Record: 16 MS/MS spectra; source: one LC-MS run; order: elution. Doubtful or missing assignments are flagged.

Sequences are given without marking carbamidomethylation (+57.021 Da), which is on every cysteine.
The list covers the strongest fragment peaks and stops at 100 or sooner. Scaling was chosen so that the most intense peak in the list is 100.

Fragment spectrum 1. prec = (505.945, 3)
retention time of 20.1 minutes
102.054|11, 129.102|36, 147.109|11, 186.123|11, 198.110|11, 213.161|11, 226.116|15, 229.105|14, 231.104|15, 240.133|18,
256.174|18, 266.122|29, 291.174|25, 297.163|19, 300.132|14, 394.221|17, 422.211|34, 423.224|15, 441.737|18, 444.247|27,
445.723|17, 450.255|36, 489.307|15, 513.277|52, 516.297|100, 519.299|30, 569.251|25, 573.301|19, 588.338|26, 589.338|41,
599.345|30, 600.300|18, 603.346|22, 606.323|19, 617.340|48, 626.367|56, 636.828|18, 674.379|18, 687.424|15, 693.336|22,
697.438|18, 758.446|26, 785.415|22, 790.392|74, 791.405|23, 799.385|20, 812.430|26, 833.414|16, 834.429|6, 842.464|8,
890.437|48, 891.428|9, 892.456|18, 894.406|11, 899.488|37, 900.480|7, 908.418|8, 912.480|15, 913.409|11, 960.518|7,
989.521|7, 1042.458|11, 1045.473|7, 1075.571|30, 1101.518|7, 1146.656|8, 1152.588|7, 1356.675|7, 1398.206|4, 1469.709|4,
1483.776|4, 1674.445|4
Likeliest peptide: RVPYTPQANTQLK
How sure: very high
Modifications: none; Calculated mass: 1514.8205 Da
Ion assignments: b4 = 516.297; b5 = 617.340; y8 = 899.488; y8^2 = 450.255; y1-H2O = 129.102; y7-NH3 = 785.415; y5 = 603.346; y10-H2O^2 = 573.301; b2 = 256.174; y6 = 674.379; y8-NH3^2 = 441.737; y4 = 489.307; b7 = 842.464

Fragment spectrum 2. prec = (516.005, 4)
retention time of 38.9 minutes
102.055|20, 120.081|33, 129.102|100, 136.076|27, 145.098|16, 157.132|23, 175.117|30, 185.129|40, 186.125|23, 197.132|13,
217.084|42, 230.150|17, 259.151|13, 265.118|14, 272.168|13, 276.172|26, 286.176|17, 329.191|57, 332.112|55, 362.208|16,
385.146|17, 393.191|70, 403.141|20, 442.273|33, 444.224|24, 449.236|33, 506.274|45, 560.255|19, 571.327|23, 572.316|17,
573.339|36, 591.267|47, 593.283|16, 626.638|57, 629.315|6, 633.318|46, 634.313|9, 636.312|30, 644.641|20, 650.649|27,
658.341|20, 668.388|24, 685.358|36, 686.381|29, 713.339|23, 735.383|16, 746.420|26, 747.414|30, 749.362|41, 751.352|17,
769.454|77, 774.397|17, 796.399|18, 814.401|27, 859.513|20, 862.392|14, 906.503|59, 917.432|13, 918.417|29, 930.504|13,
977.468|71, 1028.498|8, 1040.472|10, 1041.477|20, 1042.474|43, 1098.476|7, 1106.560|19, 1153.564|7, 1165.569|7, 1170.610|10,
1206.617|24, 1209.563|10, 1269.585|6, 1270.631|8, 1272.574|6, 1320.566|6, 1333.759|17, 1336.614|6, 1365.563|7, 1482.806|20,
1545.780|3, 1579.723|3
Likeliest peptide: LATDDFKTKYENELAM[+15.9949]R
How sure: very high
Modifications: oxidation on M16; Calculated mass: 2059.9885 Da
Ion assignments: y8-CH4SO = 977.468; y3 = 393.191; y3-CH4SO = 329.191; y4 = 506.274; y6 = 749.362; b2 = 185.129; F immonium = 120.081; y1 = 175.117; y7-CH4SO = 814.401; Y immonium = 136.076; y10-CH4SO = 1206.617; a2 = 157.132; E immonium = 102.055; y8 = 1041.477; b3 = 286.176; y10 = 1270.631; b10-H2O = 1165.569; y12 = 1545.780

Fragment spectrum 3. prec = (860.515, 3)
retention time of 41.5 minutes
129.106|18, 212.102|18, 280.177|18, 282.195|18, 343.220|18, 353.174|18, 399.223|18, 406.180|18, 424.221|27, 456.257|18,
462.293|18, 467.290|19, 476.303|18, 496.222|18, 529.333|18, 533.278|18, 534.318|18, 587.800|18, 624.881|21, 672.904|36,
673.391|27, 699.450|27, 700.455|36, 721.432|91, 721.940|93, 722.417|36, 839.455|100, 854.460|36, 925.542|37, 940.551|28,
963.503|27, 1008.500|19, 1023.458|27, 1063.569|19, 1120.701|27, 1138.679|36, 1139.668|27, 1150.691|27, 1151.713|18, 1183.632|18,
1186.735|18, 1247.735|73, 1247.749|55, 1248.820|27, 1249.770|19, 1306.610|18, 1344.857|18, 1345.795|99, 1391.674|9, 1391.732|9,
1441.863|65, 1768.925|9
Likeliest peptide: QTIKVVEVVAAPPPPKPEPVVTKR
How sure: high
Modifications: none; Calculated mass: 2578.5210 Da
Ion assignments: y13^2 13C = 721.940; y13^2 = 721.432; y13 = 1441.863; y11 = 1247.749; y8 = 925.542; y12^2 = 672.904; b11 = 1138.679; y10 = 1150.691; y6 = 699.450; b2-H2O = 212.102; EVVA internal = 399.223; b10^2 = 534.318

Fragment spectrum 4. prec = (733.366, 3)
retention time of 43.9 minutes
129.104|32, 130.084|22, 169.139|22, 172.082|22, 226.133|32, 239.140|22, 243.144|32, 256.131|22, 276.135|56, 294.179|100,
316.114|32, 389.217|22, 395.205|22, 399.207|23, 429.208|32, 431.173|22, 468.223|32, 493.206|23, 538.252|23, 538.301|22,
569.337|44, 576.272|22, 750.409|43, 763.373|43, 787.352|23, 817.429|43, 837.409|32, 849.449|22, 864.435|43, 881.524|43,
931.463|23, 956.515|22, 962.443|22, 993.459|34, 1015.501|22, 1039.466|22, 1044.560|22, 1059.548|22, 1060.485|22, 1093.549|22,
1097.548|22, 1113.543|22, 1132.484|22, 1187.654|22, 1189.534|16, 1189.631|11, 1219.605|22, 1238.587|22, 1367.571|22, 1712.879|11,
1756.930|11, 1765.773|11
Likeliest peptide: M[+15.9949]KLEGELKNM[+15.9949]QNLVEDFK
How sure: high
Modifications: oxidation on M1 and oxidation on M10; Calculated mass: 2197.0759 Da
Ion assignments: y2 = 294.179; b2 = 276.135; y6 = 750.409; b7 = 817.429; y7 = 864.435; EGE internal = 316.114; y4 = 538.252; y1-NH3 = 130.084; b3 = 389.217; b9 = 1059.548; b10-NH3 = 1189.534

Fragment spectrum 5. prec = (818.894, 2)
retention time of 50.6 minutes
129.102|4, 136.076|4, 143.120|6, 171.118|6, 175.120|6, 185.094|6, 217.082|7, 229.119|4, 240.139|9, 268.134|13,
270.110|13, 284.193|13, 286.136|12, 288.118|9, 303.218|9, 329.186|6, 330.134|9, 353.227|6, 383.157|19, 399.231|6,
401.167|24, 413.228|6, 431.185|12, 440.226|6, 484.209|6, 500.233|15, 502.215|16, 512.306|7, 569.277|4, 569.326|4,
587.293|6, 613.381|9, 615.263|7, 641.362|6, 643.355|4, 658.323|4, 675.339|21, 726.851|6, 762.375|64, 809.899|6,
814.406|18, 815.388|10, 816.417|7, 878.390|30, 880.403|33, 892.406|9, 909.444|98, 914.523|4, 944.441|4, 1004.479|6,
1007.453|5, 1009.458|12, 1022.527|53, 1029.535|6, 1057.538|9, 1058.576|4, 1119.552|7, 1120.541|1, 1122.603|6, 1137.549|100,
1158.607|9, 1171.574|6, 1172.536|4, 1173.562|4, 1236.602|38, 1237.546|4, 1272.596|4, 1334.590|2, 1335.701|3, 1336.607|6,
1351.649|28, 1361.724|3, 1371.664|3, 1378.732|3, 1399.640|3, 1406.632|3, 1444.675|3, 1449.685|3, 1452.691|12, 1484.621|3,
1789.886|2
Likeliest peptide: [+42.0106]-AATDVDIFSNEEKR
How sure: very high
Modifications: acetylation on the N-terminus; Calculated mass: 1635.7740 Da
Ion assignments: y9 = 1137.549; y7 = 909.444; y6 = 762.375; y8 = 1022.527; y10 = 1236.602; y11 = 1351.649; b4 = 401.167; y5 = 675.339; b4-H2O = 383.157; b5 = 500.233; b3-H2O = 268.134; ATD-H2O internal = 270.110; b3 = 286.136; y12 = 1452.691; y2 = 303.218; y7-NH3 = 892.406; ATD internal = 288.118; TD internal = 217.082; b6 = 615.263; y9-H2O = 1119.552; y1 = 175.120; b2 = 185.094; y12^2 = 726.851; precursor-H2O^2 = 809.899; y5-NH3 = 658.323; y9^2 = 569.277; DI internal = 229.119; b9-H2O = 944.441; b13-H2O = 1444.675; b12 = 1334.590; y9-NH3 = 1120.541

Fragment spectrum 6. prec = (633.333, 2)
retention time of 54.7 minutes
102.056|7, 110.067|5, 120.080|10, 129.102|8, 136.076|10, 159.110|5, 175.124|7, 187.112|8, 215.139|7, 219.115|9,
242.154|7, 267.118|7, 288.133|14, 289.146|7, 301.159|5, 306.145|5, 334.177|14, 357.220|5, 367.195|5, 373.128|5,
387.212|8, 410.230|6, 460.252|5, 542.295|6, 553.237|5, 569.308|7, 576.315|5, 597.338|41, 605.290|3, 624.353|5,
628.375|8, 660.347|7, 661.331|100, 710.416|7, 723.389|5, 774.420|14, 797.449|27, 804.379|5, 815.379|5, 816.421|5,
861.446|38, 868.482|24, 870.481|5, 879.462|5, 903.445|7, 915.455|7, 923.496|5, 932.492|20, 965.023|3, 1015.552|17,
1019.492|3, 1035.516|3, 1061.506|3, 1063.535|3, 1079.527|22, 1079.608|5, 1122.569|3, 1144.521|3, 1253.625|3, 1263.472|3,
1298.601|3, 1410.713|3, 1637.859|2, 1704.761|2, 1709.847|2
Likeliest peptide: SVFASLPLM[+15.9949]ER
How sure: high
Modifications: oxidation on M9; Calculated mass: 1264.6486 Da
Ion assignments: y5 = 661.331; y5-CH4SO = 597.338; y7 = 861.446; b8-H2O = 797.449; y8 = 932.492; FAS-H2O internal = 288.133; b3 = 334.177; y6 = 774.420; F immonium = 120.080; y6-CH4SO = 710.416; E immonium = 102.056; y8-NH3 = 915.455; a2 = 159.110; FAS internal = 306.145

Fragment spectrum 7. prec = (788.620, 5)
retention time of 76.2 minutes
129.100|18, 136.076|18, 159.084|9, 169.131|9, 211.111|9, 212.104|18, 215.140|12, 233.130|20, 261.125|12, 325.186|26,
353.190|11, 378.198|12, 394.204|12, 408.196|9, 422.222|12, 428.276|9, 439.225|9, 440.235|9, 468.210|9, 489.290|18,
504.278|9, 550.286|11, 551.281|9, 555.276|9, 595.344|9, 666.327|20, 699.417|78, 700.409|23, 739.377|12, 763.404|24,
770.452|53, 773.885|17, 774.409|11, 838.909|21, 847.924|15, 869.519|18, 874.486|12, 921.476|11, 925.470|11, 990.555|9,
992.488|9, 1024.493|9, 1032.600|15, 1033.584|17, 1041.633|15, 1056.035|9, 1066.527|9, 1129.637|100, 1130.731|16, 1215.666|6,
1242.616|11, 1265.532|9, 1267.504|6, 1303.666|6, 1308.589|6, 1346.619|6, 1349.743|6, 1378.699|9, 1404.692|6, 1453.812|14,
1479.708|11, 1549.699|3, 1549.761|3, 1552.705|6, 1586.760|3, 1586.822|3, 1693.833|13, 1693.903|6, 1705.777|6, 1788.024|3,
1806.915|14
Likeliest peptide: ITTLGSSHGAHSTVQSEILQPVQNPNLPYVAPISGGLR
How sure: high
Modifications: none; Calculated mass: 3938.0650 Da
Ion assignments: y11 = 1129.637; y7 = 699.417; y8 = 770.452; QPV internal = 325.186; b17-NH3^2 = 838.909; b14-H2O^2 = 666.327; PY-CO internal = 233.130; Y immonium = 136.076; y9 = 869.519; NP internal = 212.104; b16-H2O^2 = 773.885; y10 = 1032.600; y14 = 1453.812; b18 = 1806.915; b17 = 1693.833; b2 = 215.140; PY internal = 261.125; b15^2 = 739.377; b10 = 925.470

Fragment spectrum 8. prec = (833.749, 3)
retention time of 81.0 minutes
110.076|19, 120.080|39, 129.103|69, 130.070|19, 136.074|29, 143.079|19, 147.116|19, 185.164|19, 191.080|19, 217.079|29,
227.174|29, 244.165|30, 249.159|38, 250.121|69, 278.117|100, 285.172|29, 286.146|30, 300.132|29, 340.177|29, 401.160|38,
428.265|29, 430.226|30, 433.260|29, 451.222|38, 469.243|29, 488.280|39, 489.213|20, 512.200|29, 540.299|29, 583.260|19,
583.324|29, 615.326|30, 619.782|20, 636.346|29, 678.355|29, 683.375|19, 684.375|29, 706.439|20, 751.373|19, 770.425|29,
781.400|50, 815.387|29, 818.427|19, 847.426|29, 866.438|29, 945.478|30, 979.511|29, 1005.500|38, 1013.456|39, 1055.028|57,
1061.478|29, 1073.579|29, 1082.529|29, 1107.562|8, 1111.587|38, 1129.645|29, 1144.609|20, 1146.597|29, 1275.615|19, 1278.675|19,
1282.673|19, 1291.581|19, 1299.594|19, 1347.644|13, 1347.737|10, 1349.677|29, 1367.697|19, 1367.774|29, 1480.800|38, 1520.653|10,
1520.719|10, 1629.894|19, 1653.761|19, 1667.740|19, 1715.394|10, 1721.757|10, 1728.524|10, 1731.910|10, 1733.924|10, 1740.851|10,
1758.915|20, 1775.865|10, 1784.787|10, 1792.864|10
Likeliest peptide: NYIVEDGDIIFFKFNTPNQPK
How sure: high
Modifications: none; Calculated mass: 2498.2482 Da
Ion assignments: b2 = 278.117; a2 = 250.121; y1-H2O = 129.103; y18^2 = 1055.028; F immonium = 120.080; y17^2 = 1005.500; y19^2 = 1111.587; y12 = 1480.800; y2 = 244.165; y8 = 945.478; Y immonium = 136.074; y5 = 583.324; y4-NH3 = 469.243; y6 = 684.375; y9 = 1073.579; y11-H2O = 1349.677; y11 = 1367.697

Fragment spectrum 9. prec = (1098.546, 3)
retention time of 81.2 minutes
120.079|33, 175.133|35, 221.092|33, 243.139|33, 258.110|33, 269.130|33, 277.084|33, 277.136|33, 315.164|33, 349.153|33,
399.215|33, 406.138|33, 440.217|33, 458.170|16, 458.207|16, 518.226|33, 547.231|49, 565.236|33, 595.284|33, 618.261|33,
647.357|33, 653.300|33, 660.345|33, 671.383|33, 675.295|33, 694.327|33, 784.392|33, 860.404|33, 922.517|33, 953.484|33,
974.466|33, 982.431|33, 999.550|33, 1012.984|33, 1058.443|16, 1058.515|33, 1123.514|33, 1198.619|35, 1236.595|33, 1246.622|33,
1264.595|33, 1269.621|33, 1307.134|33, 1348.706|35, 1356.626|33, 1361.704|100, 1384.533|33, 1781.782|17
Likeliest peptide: GEAFEM[+15.9949]FTVIKSEGYQVYVNGKELYTFK
How sure: low
Ion assignments: y11 = 1361.704; F immonium = 120.079; b3 = 258.110; GKE internal = 315.164; GYQ internal = 349.153; y5 = 671.383; y17^2 = 1012.984; b10-H2O = 1123.514; b11 = 1269.621; b12 = 1356.626

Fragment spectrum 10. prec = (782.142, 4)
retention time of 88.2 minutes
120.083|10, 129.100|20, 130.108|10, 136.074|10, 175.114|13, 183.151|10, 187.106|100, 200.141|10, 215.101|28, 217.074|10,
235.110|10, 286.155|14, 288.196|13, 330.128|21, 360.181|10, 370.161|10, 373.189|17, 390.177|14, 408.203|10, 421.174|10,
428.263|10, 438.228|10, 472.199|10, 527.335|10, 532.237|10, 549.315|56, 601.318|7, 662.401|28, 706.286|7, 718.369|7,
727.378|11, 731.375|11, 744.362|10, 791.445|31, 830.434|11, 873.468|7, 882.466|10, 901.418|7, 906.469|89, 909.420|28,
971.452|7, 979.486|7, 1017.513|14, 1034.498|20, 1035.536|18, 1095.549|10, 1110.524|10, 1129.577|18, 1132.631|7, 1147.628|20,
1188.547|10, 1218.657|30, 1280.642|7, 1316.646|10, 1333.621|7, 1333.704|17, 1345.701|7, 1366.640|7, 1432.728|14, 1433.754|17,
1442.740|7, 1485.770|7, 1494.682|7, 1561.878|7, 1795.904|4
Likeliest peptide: DVDAAYM[+15.9949]NKVELEAKVDALQDEINFLR
How sure: high
Modifications: oxidation on M7; Calculated mass: 3124.5387 Da
Ion assignments: a2 = 187.106; y7 = 906.469; y4 = 549.315; y6 = 791.445; y10 = 1218.657; y5 = 662.401; b2 = 215.101; b3 = 330.128; y9 = 1147.628; y8-NH3 = 1017.513; y12 = 1432.728; AY internal = 235.110; F immonium = 120.083; Y immonium = 136.074; AK internal = 200.141; DAAY internal = 421.174; b5 = 472.199; b11-CH4SO = 1188.547; y11-NH3 = 1316.646; y10-NH3^2 = 601.318; b13 = 1494.682

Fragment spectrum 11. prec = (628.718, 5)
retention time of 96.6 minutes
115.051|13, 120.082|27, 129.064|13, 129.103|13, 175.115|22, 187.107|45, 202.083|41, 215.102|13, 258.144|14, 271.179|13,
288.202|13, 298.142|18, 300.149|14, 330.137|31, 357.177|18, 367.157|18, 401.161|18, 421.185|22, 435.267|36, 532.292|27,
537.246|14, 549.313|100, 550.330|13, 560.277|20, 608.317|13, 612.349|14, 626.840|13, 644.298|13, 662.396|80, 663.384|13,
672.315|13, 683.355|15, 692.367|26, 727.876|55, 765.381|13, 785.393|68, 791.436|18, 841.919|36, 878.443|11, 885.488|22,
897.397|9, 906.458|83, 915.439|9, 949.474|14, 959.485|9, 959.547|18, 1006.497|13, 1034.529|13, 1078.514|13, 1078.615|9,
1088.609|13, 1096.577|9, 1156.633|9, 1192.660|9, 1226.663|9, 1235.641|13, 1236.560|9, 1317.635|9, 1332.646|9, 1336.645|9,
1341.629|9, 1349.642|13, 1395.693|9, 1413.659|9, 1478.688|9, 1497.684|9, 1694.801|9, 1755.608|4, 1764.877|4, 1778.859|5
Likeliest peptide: DVDAAYMNKVELEAKLDSLQDEINFLR
How sure: high
Modifications: none; Calculated mass: 3138.5543 Da
Ion assignments: y4 = 549.313; y7 = 906.458; y5 = 662.396; a2 = 187.107; y3 = 435.267; F immonium = 120.082; y4-NH3 = 532.292; LQD internal = 357.177; b4 = 401.161; y6 = 791.436; YMNK internal = 537.246; b2 = 215.102; y2-NH3 = 271.179; y2 = 288.202; y8 = 1034.529; b12 = 1349.642; b11 = 1236.560; y11-NH3 = 1332.646; b13 = 1478.688

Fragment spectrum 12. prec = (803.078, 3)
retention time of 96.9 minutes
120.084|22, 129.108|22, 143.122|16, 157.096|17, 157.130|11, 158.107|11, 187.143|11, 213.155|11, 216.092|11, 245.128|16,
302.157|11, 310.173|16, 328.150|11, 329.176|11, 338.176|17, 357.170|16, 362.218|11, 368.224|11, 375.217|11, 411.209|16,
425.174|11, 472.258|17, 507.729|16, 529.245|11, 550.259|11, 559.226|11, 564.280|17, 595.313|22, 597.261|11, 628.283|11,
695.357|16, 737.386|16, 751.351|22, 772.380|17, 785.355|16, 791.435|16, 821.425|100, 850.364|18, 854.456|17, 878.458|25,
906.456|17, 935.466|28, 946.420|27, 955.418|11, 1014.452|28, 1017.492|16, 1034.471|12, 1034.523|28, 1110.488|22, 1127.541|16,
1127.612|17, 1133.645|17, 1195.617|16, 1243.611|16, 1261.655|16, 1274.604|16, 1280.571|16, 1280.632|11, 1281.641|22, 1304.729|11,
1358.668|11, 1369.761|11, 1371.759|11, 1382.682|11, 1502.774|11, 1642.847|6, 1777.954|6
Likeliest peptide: GIGADQNPFNLFVVNPETGYVR
How sure: high
Modifications: none; Calculated mass: 2406.1968 Da
Ion assignments: y7 = 821.425; y9 = 1034.523; y8 = 935.466; b10 = 1014.452; F immonium = 120.084; y5 = 595.313; y7^2 = 411.209; y9-NH3 = 1017.492; b11 = 1127.541; b12 = 1274.604; y11 = 1280.632; PET internal = 328.150

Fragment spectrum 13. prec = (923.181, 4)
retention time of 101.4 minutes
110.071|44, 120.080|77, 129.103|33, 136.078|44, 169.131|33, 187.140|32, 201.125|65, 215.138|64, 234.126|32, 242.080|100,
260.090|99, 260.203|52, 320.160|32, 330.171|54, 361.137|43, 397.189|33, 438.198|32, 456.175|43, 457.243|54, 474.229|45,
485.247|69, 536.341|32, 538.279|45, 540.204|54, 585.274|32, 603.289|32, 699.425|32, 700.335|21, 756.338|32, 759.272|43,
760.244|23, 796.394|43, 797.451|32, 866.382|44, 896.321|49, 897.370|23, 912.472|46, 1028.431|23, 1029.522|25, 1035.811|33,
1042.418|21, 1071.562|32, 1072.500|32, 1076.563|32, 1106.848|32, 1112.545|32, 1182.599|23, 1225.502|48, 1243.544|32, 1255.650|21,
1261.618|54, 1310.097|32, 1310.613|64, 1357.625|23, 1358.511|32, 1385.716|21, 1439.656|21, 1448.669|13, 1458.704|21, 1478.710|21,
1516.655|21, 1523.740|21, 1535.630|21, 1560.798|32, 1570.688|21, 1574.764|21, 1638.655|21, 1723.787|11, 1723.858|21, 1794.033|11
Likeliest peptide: GSDLTIFSLHPSCQNGDHYLADWYDNFYIIK
How sure: high
Modifications: only the fixed ones; Calculated mass: 3688.6933 Da
Ion assignments: b3-H2O = 242.080; b3 = 260.090; F immonium = 120.080; DLT internal = 330.171; y9 = 1261.618; y2 = 260.203; y7 = 912.472; y8^2 = 538.279; b5 = 474.229; H immonium = 110.071; Y immonium = 136.078; y1-H2O = 129.103; y4 = 536.341; y6 = 797.451; b10 = 1071.562; y21^2 = 1310.097; y12 = 1560.798; b12 = 1255.650; y24^2 = 1478.710; y13 = 1723.858

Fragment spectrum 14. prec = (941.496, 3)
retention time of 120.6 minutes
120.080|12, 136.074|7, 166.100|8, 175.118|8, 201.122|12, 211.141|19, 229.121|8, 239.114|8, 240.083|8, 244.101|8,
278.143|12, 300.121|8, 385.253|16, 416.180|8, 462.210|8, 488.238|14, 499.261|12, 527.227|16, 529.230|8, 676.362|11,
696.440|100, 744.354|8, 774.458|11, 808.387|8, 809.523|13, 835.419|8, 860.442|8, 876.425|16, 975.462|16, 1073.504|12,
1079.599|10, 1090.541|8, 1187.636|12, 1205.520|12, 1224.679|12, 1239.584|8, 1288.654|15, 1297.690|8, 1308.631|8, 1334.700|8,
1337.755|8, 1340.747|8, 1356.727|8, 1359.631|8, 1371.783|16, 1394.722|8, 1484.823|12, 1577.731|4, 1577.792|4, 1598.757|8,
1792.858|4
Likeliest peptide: YTPPGAGSYTIMVLFADQTIPLTPIR
How sure: high
Modifications: none; Calculated mass: 2821.4724 Da
Ion assignments: y6 = 696.440; y3 = 385.253; y12 = 1371.783; y7 = 809.523; F immonium = 120.080; y11 = 1224.679; y13 = 1484.823; y1 = 175.118; ADQT internal = 416.180; b11-H2O = 1090.541; b12 = 1239.584; Y immonium = 136.074

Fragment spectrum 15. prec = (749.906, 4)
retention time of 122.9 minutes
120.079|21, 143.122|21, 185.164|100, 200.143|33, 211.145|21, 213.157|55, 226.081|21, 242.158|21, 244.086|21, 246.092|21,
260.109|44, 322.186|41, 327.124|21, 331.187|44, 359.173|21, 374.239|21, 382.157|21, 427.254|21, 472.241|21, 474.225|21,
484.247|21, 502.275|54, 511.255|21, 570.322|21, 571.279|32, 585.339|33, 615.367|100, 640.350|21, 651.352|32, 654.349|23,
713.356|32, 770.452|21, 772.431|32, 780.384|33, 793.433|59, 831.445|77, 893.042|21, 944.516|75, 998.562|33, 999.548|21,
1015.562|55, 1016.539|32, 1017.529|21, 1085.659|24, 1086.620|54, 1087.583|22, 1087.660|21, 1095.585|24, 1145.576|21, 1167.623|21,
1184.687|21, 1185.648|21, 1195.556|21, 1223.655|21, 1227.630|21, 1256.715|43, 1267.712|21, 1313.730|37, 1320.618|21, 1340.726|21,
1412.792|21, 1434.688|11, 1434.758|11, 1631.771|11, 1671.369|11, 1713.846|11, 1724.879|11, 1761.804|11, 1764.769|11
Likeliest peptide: VIMGAVGDAVSKIDDLVGGLAALSELHAFK
How sure: high
Modifications: none; Calculated mass: 2995.6052 Da
Ion assignments: a2 = 185.164; y5 = 615.367; y7 = 831.445; y8 = 944.516; b2 = 213.157; y9 = 1015.562; y4 = 502.275; MGA internal = 260.109; y12 = 1256.715; LHA internal = 322.186; y13 = 1313.730; F immonium = 120.079; KIDD internal = 472.241; precursor^3 = 999.548; y14 = 1412.792

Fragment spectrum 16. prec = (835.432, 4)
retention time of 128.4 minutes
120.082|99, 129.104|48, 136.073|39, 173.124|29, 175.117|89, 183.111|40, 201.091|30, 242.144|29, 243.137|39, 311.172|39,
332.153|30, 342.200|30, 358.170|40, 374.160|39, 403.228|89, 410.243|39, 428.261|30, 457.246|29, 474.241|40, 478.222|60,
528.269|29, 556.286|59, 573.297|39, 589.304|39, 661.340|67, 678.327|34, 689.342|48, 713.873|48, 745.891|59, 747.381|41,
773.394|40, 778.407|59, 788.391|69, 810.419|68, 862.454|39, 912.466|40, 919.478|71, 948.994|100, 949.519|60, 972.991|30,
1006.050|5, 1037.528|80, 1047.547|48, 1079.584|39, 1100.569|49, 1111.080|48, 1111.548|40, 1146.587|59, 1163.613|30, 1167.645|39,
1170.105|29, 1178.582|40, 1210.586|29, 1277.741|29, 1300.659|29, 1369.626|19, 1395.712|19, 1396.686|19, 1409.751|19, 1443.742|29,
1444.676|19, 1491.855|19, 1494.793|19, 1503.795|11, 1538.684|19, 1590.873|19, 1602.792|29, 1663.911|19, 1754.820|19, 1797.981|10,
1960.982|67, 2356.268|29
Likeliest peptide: YSVQLSQLQAFINNLELELSQVRM[+15.9949]DIDR
How sure: high
Modifications: oxidation on M24; Calculated mass: 3337.6976 Da
Ion assignments: F immonium = 120.082; y1 = 175.117; y3 = 403.228; y17^2 = 1037.528; b8 = 919.478; b7-H2O = 788.391; y13^2 = 810.419; y16 = 1960.982; b4 = 478.222; y19^2 = 1146.587; y13-CH4SO^2 = 778.407; y12^2 = 745.891; b10-H2O = 1100.569; y11^2 = 689.342; b9 = 1047.547; y18^2 = 1111.080; Y immonium = 136.073; b5-H2O = 573.297; y13-NH3 = 1602.792

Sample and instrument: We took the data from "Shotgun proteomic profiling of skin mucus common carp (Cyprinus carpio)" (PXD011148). Origin (species): Cyprinus carpio. Sample details: material: skin mucus; treatment: Ichthyophthirius multifiliis exposure by cohabitation; time: 1 day post-exposure; group: exposed 1 day. Proteolytic enzyme: trypsin. Instrument | TripleTOF 5600.